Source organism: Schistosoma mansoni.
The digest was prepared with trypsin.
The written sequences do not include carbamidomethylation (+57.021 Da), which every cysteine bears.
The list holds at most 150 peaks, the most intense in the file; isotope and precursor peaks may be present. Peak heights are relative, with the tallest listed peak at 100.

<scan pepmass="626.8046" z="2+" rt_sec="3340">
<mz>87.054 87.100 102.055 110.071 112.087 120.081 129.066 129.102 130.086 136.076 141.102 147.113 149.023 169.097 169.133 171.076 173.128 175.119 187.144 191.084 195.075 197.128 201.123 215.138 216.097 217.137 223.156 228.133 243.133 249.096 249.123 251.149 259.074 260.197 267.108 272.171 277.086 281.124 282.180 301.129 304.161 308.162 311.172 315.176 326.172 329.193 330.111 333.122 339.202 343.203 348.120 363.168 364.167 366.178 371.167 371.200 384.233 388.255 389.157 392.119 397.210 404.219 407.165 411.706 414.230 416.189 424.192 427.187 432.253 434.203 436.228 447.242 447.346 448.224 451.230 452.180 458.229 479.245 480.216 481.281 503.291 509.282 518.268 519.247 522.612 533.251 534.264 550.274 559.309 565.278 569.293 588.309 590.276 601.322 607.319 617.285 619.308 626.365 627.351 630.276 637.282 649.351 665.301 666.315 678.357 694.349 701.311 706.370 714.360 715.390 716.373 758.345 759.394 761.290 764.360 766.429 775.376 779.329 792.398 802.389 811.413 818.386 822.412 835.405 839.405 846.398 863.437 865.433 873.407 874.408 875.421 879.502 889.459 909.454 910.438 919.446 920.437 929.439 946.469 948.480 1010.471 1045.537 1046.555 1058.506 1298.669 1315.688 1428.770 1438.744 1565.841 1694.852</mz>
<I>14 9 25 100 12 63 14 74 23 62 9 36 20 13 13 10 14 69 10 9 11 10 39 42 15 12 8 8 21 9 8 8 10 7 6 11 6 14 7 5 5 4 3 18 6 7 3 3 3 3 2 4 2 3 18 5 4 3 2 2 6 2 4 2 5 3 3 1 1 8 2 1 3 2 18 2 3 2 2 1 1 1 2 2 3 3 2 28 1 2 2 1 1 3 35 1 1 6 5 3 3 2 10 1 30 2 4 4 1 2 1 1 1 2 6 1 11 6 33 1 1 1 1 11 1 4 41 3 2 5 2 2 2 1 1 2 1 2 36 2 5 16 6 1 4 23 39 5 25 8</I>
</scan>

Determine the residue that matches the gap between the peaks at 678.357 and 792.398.
The residue mass of asparagine (N) is 114.043, which matches the gap of 114.041.

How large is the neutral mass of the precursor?
1251.595 Da; that is (m/z − 1.00728) times 2.

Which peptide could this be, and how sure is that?
LEM[Oxidation]ANAGVFER
Assignment confidence: secure, 99%

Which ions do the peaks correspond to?
87.054  immonium N
102.055  immonium E
112.087  immonium R-NH3
120.081  immonium F
175.119  y1
215.138  a2
228.133  internal AGV
243.133  b2
304.161  y2
326.172  b3-CH4SO
330.111  internal EM[Oxidation]A-H2O
333.122  internal M[Oxidation]AN
348.120  internal EM[Oxidation]A
397.210  b4-CH4SO
434.203  y3-NH3
451.230  y3
607.319  y5
678.357  y6
775.376  y7-NH3
792.398  y7
863.437  y8
946.469  y9-CH4SO
1010.471  y9

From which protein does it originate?
Secretory carrier-associated membrane protein (A0A3Q0KL87), residues 294 to 304.

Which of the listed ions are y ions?
y1, y2, y3, y5, y6, y7, y8 and y9.

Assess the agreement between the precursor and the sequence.
The calculated m/z is 626.8032, so the error is +2.3 ppm.